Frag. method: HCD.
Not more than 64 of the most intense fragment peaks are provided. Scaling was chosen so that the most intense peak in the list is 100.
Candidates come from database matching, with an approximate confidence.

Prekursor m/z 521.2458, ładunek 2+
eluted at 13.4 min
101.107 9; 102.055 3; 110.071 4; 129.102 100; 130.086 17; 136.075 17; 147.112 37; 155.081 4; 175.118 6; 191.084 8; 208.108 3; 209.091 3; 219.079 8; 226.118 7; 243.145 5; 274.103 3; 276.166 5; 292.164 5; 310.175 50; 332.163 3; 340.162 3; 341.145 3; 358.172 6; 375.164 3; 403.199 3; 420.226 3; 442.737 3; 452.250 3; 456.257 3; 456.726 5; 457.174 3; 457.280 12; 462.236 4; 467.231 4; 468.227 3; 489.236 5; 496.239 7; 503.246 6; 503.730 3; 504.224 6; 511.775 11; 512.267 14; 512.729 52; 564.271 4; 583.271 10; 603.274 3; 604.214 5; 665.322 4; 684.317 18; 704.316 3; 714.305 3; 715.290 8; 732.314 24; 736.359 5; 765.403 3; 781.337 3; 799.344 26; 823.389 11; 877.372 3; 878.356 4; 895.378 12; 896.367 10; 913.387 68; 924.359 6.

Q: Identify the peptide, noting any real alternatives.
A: KNDTSGEYK
Match probability: 0.99

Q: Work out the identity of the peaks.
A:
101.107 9 a1; 102.055 3 Imm-E; 110.071 4 n/a; 129.102 100 y1-H2O; 130.086 17 y1-NH3; 136.075 17 Imm-Y; 147.112 37 y1; 155.081 4 n/a; 175.118 6 n/a; 191.084 8 n/a; 208.108 3 n/a; 209.091 3 n/a; 219.079 8 n/a; 226.118 7 b2-NH3; 243.145 5 b2; 274.103 3 SGE internal; 276.166 5 n/a; 292.164 5 y2-H2O; 310.175 50 y2; 332.163 3 n/a; 340.162 3 b3-H2O; 341.145 3 b3-NH3; 358.172 6 b3; 375.164 3 n/a; 403.199 3 n/a; 420.226 3 n/a; 442.737 3 n/a; 452.250 3 n/a; 456.257 3 n/a; 456.726 5 n/a; 457.174 3 n/a; 457.280 12 n/a; 462.236 4 n/a; 467.231 4 n/a; 468.227 3 n/a; 489.236 5 n/a; 496.239 7 y4; 503.246 6 n/a; 503.730 3 n/a; 504.224 6 n/a; 511.775 11 n/a; 512.267 14 n/a; 512.729 52 p-NH3++; 564.271 4 n/a; 583.271 10 y5; 603.274 3 b6; 604.214 5 n/a; 665.322 4 n/a; 684.317 18 y6; 704.316 3 a7; 714.305 3 b7-H2O; 715.290 8 b7-NH3; 732.314 24 b7; 736.359 5 n/a; 765.403 3 n/a; 781.337 3 y7-H2O; 799.344 26 y7; 823.389 11 n/a; 877.372 3 b8-H2O; 878.356 4 b8-NH3; 895.378 12 b8; 896.367 10 y8-NH3; 913.387 68 y8; 924.359 6 n/a.

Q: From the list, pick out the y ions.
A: y1, y2, y4, y5, y6, y7 and y8.

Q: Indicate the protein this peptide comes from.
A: Annexin A6 (ANXA6, P08133), residues 306 to 314.

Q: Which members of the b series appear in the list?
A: b2, b3, b6, b7 and b8.

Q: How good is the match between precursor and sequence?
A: The error is -0.4 ppm relative to the theoretical m/z of 521.2460.